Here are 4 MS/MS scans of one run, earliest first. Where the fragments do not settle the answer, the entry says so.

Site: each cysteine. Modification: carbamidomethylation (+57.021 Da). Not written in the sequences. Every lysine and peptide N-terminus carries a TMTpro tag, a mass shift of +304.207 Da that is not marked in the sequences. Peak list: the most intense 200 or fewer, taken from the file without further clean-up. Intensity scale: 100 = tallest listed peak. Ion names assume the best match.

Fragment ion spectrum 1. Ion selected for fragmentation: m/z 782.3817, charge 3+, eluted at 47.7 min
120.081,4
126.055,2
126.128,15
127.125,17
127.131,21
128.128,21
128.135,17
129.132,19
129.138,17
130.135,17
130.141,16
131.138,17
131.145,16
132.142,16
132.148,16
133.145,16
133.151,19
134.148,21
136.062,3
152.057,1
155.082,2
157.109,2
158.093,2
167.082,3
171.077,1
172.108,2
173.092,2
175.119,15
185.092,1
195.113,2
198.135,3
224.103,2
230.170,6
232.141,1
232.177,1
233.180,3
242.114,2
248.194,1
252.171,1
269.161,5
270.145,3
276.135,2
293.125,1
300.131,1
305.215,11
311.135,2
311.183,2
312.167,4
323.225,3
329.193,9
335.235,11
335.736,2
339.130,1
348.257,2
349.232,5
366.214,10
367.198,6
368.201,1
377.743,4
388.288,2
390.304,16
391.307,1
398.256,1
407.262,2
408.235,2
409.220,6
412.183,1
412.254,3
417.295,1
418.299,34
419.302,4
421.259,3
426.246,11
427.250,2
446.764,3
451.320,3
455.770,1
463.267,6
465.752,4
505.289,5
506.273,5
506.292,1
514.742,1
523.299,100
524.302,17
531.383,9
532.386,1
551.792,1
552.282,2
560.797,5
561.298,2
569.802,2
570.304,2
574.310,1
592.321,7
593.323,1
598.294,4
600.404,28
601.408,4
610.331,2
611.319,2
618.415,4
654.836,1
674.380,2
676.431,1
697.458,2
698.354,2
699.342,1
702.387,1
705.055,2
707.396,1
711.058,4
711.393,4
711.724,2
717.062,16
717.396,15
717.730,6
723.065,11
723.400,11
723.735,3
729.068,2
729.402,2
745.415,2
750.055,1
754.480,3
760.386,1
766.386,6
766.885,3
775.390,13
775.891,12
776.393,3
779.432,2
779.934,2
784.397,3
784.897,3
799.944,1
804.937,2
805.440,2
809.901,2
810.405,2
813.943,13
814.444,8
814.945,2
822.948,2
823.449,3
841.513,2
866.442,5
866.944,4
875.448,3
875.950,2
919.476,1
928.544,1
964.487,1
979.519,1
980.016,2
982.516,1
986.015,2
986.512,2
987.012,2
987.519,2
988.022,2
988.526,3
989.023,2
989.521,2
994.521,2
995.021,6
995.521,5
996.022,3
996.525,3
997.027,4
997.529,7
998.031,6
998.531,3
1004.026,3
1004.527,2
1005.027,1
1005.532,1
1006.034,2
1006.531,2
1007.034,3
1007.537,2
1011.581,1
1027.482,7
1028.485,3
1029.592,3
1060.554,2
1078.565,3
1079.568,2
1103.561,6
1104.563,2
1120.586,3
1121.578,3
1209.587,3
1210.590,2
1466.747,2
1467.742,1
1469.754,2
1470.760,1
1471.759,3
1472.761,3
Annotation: 175.119 = y1 +R | 232.141 = y2 +G | 329.193 = y3 +P | 426.246 = y4 +P | 523.299 = y5 +P | 418.299 = b1 +I | 531.383 = b2 +I | 157.109 = y1-H2O | 158.093 = y1-NH3 | 311.183 = y3-H2O | 312.167 = y3-NH3 | 408.235 = y4-H2O | 409.220 = y4-NH3 | 506.273 = y5-NH3 | 592.321 = y6-H3PO4 | 1120.586 = y11-H3PO4 | 560.797 = y11-H3PO4(2+) | 611.319 = y12-H3PO4(2+) | 654.836 = y13-H3PO4(2+) | 698.354 = y14-H3PO4(2+) | 775.390 = y16-H3PO4(2+) | 600.404 = b3-H3PO4 | 697.458 = b4-H3PO4 | 754.480 = b5-H3PO4 | 841.513 = b6-H3PO4 | 928.544 = b7-H3PO4 | 1029.592 = b8-H3PO4 | 779.432 = b13-H3PO4(2+) | 390.304 = a1 | 155.082 = internal PG | 167.082 = internal PS-H2O | 185.092 = internal PS | 195.113 = internal PP | 224.103 = internal PGS-H2O | 242.114 = internal PGS | 305.215 = tag ion | 126.128 = reporter | 127.125 = reporter | 127.131 = reporter | 128.128 = reporter | 128.135 = reporter | 129.132 = reporter | 129.138 = reporter | 130.135 = reporter | 130.141 = reporter | 131.138 = reporter | 131.145 = reporter | 132.142 = reporter | 132.148 = reporter | 133.145 = reporter | 133.151 = reporter | 134.148 = reporter | 391.307 = a1 13C | 419.302 = b1 13C | 427.250 = y4 13C | 524.302 = y5 13C | 532.386 = b2 13C | 561.298 = y11-H3PO4(2+) 13C | 593.323 = y6-H3PO4 13C | 601.408 = b3-H3PO4 13C | 775.891 = y16-H3PO4(2+) 13C | 776.393 = y16-H3PO4(2+) 13C2 | 779.934 = b13-H3PO4(2+) 13C
Possible peptides: {"IIS[+79.9663]PGSSTPSSTRS[+79.9663]PPPGR": "75%", "IIS[+79.9663]PGSSTPS[+79.9663]STRSPPPGR": "10%", "IIS[+79.9663]PGSSTPSS[+79.9663]TRSPPPGR": "10%"}
These differ only in where the modification sits.

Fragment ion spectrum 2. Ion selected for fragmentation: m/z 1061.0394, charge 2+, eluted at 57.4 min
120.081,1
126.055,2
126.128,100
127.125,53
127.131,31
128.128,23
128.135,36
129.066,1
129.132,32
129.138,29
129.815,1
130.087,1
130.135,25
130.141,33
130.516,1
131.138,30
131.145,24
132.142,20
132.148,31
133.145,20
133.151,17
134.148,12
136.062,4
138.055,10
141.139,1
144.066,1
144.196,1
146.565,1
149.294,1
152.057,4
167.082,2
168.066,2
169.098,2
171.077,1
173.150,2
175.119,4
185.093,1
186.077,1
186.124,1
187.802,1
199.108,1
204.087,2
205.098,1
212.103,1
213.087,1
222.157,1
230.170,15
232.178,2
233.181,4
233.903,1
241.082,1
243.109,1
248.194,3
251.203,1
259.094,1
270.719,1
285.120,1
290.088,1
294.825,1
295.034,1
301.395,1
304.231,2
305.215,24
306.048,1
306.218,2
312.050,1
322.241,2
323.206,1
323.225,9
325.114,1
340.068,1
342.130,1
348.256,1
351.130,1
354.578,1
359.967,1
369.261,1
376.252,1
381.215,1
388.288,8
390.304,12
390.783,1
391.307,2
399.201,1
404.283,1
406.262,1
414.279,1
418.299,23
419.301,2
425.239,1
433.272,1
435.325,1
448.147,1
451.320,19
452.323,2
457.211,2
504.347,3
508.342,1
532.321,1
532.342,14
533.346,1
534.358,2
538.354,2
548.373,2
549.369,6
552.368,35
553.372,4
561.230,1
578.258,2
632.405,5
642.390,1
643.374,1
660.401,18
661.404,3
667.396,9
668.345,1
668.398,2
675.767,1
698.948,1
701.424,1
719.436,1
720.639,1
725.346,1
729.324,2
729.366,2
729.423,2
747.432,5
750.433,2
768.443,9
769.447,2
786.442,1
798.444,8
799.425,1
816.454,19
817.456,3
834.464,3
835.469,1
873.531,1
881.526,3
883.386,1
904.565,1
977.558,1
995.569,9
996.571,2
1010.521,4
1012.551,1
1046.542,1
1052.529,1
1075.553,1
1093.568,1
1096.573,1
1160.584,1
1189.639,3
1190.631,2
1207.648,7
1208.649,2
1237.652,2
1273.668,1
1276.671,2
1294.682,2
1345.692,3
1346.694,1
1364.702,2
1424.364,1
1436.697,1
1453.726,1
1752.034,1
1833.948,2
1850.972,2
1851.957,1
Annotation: 451.320 = y1 +K | 552.368 = y2 +T | 667.396 = y3 +D | 768.443 = y4 +T | 881.526 = y5 +L | 995.569 = y6 +N | 1207.648 = y8 +PD | 418.299 = b1 +L | 532.342 = b2 +N | 660.401 = b3 +Q | 747.432 = b4 +S | 534.358 = y2-H2O | 750.433 = y4-H2O | 977.558 = y6-H2O | 1093.568 = y7-NH3 | 1189.639 = y8-H2O | 1276.671 = y9-H3PO4 | 642.390 = b3-H2O | 643.374 = b3-NH3 | 729.423 = b4-H2O | 816.454 = b5-H3PO4 | 390.304 = a1 | 504.347 = a2 | 632.405 = a3 | 719.436 = a4 | 1052.529 = prec-NH3(2+) | 185.093 = internal PD-CO | 213.087 = internal PD | 243.109 = internal NQ | 305.215 = tag ion | 126.128 = reporter | 127.125 = reporter | 127.131 = reporter | 128.128 = reporter | 128.135 = reporter | 129.132 = reporter | 129.138 = reporter | 130.135 = reporter | 130.141 = reporter | 131.138 = reporter | 131.145 = reporter | 132.142 = reporter | 132.148 = reporter | 133.145 = reporter | 133.151 = reporter | 134.148 = reporter | 306.218 = tag ion 13C | 391.307 = a1 13C | 419.301 = b1 13C | 452.323 = y1 13C | 533.346 = b2 13C | 553.372 = y2 13C | 661.404 = b3 13C | 668.398 = y3 13C | 769.447 = y4 13C | 817.456 = b5-H3PO4 13C | 996.571 = y6 13C | 1208.649 = y8 13C
Possible peptides: {"LNQSS[+79.9663]PDNLTDTK": "95%"}
PTMs: phosphorylation on S5
Precursor error: -0.2 ppm
Bonds covered: 11 of 12

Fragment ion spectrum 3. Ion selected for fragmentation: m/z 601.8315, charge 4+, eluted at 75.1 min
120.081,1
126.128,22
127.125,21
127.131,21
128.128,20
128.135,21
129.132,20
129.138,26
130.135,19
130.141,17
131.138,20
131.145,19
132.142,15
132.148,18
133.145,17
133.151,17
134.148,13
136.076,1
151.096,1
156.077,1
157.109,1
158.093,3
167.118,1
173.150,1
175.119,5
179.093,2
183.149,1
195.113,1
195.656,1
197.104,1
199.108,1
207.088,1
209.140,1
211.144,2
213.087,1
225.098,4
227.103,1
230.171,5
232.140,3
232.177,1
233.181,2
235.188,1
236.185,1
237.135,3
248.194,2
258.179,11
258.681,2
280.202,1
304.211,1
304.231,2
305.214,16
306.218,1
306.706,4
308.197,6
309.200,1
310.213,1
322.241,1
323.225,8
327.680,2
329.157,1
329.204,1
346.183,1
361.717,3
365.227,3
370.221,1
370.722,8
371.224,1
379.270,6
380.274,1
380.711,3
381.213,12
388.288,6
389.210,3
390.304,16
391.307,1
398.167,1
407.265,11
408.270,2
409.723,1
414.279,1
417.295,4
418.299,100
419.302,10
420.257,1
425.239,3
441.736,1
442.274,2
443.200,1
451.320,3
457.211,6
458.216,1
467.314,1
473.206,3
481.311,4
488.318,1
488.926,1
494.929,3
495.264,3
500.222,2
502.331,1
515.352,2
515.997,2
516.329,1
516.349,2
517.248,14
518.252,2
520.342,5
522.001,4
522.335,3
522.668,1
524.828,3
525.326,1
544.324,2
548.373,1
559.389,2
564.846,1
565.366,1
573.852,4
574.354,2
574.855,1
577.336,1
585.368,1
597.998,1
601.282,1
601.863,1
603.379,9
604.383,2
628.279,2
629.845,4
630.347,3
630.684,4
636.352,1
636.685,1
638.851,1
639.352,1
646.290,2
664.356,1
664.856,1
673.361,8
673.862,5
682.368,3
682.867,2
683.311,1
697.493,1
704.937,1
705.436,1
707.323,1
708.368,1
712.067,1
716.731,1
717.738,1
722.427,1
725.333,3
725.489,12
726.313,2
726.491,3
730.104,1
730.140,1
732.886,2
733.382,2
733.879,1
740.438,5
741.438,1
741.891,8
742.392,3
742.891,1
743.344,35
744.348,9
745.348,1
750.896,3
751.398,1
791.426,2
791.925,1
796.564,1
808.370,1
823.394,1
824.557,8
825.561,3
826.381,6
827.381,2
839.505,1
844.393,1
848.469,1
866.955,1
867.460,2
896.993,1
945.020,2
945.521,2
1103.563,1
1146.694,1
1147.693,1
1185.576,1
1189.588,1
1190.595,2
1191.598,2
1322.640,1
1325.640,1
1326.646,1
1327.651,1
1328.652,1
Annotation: 175.119 = y1 +R | 232.140 = y2 +G | 346.183 = y3 +N | 517.248 = y5 +GN | 646.290 = y6 +E | 743.344 = y7 +P | 418.299 = b1 +I | 515.352 = b2 +P | 725.489 = b4 +PL | 824.557 = b5 +V | 481.311 = b6(2+) +H | 524.828 = b7(2+) +S | 157.109 = y1-H2O | 158.093 = y1-NH3 | 329.157 = y3-NH3 | 443.200 = y4-NH3 | 500.222 = y5-NH3 | 628.279 = y6-H2O | 725.333 = y7-H2O | 726.313 = y7-NH3 | 826.381 = y8-H3PO4 | 629.845 = y9-H3PO4(2+) | 673.361 = y10-H3PO4(2+) | 741.891 = y11-H3PO4(2+) | 791.426 = y12-H3PO4(2+) | 945.020 = y15-H3PO4(2+) | 390.304 = a1 | 697.493 = a4 | 796.564 = a5 | 577.336 = prec-H3PO4(4+) | 167.118 = internal PP-CO | 183.149 = internal PL-CO | 195.113 = internal PP | 197.104 = internal HS-CO | 199.108 = internal PE-CO | 207.088 = internal HS-H2O | 209.140 = internal VH-CO | 211.144 = internal PL | 225.098 = internal HS | 227.103 = internal PE | 237.135 = internal VH | 308.197 = internal PPL | 310.213 = internal PLV | 398.167 = internal PEGN | 407.265 = internal PPLV | 502.331 = internal SK-H2O | 520.342 = internal SK | 544.324 = internal PPLVH | 305.214 = tag ion | 126.128 = reporter | 127.125 = reporter | 127.131 = reporter | 128.128 = reporter | 128.135 = reporter | 129.132 = reporter | 129.138 = reporter | 130.135 = reporter | 130.141 = reporter | 131.138 = reporter | 131.145 = reporter | 132.142 = reporter | 132.148 = reporter | 133.145 = reporter | 133.151 = reporter | 134.148 = reporter | 306.218 = tag ion 13C | 309.200 = internal PPL 13C | 391.307 = a1 13C | 408.270 = internal PPLV 13C | 419.302 = b1 13C | 518.252 = y5 13C | 525.326 = b7(2+) 13C | 630.347 = y9-H3PO4(2+) 13C | 673.862 = y10-H3PO4(2+) 13C | 726.491 = b4 13C | 742.392 = y11-H3PO4(2+) 13C | 742.891 = y11-H3PO4(2+) 13C2 | 744.348 = y7 13C | 745.348 = y7 13C2 | 791.925 = y12-H3PO4(2+) 13C | 825.561 = b5 13C | 827.381 = y8-H3PO4 13C | 945.521 = y15-H3PO4(2+) 13C
Possible peptides: {"IPPLVHSKT[+79.9663]PEGNNGR": "99%"}
PTMs: phosphorylation on T9
Precursor error: +2.0 ppm
Bonds covered: 12 of 15

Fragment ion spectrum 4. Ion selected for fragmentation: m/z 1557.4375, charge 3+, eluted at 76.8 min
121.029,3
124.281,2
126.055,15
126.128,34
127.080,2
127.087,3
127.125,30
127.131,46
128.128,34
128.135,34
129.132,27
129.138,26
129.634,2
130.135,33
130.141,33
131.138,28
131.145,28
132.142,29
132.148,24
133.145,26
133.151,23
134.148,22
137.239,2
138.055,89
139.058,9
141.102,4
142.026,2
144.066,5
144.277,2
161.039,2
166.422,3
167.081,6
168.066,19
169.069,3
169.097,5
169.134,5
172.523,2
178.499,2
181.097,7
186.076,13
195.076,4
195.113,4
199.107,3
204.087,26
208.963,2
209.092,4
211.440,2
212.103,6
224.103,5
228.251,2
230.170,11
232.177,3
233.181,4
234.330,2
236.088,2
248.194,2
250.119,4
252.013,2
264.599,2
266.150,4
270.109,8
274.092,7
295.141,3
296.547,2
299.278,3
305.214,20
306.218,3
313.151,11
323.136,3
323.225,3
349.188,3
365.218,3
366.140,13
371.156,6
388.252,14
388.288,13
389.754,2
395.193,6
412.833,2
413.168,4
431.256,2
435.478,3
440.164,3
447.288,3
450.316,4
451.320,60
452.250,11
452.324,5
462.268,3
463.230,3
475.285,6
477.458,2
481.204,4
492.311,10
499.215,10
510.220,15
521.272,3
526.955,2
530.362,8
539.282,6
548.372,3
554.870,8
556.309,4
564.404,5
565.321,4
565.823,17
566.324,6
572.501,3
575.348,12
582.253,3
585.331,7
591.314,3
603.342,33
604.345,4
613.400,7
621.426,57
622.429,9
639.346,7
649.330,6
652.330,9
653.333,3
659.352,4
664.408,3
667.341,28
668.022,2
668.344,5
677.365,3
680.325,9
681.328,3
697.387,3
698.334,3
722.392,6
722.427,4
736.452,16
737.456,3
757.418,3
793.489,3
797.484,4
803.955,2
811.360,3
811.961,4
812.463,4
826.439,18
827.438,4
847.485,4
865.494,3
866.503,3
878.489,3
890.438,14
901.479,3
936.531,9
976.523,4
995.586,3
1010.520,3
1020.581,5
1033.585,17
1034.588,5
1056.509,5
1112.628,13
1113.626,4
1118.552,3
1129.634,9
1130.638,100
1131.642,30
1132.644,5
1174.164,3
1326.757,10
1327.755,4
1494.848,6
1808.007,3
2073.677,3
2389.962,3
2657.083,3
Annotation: 451.320 = y1 +K | 564.404 = y2 +I | 621.426 = y3 +G | 736.452 = y4 +D | 865.494 = y5 +E | 936.531 = y6 +A | 1033.585 = y7 +P | 1130.638 = y8 +P | 565.823 = y8(2+) | 1326.757 = y10 +PV | 1494.848 = y12 +PA | 452.250 = b1 +M[+15.9949] | 539.282 = b2 +S | 667.341 = b3 +Q | 847.485 = y5-H2O | 1112.628 = y8-H2O | 475.285 = b2-CH4SO | 521.272 = b2-H2O | 603.342 = b3-CH4SO | 649.330 = b3-H2O | 757.418 = b5-CH4SO | 890.438 = b6-H3PO4 | 639.346 = a3 | 266.150 = internal PAP | 270.109 = internal PGD | 295.141 = internal SQP-H2O | 313.151 = internal SQP | 365.218 = internal PAPV | 371.156 = internal TPGD | 395.193 = internal PPAE | 413.168 = internal PAED | 462.268 = internal PAPVP | 499.215 = internal PGDTQ | 510.220 = internal PPAED | 591.314 = internal PVPPAE | 305.214 = tag ion | 126.128 = reporter | 127.125 = reporter | 127.131 = reporter | 128.128 = reporter | 128.135 = reporter | 129.132 = reporter | 129.138 = reporter | 130.135 = reporter | 130.141 = reporter | 131.138 = reporter | 131.145 = reporter | 132.142 = reporter | 132.148 = reporter | 133.145 = reporter | 133.151 = reporter | 134.148 = reporter | 306.218 = tag ion 13C | 452.324 = y1 13C | 566.324 = y8(2+) 13C | 604.345 = b3-CH4SO 13C | 622.429 = y3 13C | 668.344 = b3 13C | 737.456 = y4 13C | 866.503 = y5 13C | 1034.588 = y7 13C | 1113.626 = y8-H2O 13C | 1131.642 = y8 13C | 1132.644 = y8 13C2 | 1327.755 = y10 13C
Possible peptides: {"M[+15.9949]SQPGS[+79.9663]PSPKTPTPSTPGDTQPNT[+79.9663]PAPVPPAEDGIK": "30%", "M[+15.9949]SQPGS[+79.9663]PSPKTPTPST[+79.9663]PGDTQPNTPAPVPPAEDGIK": "5%", "M[+15.9949]SQPGSPS[+79.9663]PKTPTPSTPGDTQPNT[+79.9663]PAPVPPAEDGIK": "5%", "M[+15.9949]SQPGS[+79.9663]PSPKTPT[+79.9663]PSTPGDTQPNTPAPVPPAEDGIK": "5%"}
These differ only in where the modification sits.

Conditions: Material from Mus musculus was analysed. Sample details: run type: fraction series; material: leukemia cells from xenograft; health: CRLF2-rearranged Ph-like B-cell acute lymphoblastic leukemia; treatment: ruxolitinib in vivo; extract: TiO2 phosphopeptide enrichment; mixed channels: ruxolitinib 0, 3, 7, 28, 56 days in two xenograft models; fraction: 18. Protein digestion was performed with trypsin. MS/MS on Q Exactive HF, fragmentation by HCD.